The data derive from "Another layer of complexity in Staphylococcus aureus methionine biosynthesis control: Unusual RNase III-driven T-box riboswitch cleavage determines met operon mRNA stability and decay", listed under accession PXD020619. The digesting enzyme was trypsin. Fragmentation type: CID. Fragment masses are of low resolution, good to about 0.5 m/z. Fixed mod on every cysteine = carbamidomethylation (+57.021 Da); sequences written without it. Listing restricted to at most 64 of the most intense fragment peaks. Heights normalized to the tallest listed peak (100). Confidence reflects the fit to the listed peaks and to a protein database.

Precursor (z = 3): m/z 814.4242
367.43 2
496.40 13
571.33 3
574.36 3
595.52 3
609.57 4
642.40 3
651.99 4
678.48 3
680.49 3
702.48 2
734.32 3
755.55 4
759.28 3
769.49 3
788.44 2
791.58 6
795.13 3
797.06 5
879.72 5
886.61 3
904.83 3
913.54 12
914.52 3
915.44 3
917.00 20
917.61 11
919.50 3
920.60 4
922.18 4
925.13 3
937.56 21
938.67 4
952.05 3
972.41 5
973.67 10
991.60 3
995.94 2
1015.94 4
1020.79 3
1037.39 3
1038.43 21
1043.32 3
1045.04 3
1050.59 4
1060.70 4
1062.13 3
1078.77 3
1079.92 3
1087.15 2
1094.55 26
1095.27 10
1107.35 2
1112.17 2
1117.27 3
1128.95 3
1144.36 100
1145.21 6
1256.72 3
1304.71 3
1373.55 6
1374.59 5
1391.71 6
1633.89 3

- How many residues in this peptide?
  Its length is 22 residues.

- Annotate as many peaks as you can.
  y3 +LVK[Label:13C(6)15N(2)]	367.43
y4 +E	496.40
y5 +I	609.57
y6 +A	680.49
y8 +EQ	937.56
b6	642.40
b7 +L	755.55
b9 +SA	913.54
b10 +F	1060.70
b11++ +E	595.52
b12 +D	1304.71
b13 +S	1391.71
b15 +IE	1633.89
b17++ +QA	917.00
b18++ +I	973.67
b19++ +E	1038.43
b20++ +L	1094.55
b21++ +V	1144.36
y8-NH3	920.60
b9 M+1	914.52
y8 M+1	938.67

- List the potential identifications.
  IAVNDELSAFEDSIEQAIELVK[Label:13C(6)15N(2)]
Confidence: 99%
Alternatives: none found

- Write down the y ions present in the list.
  y3, y4, y5, y6 and y8.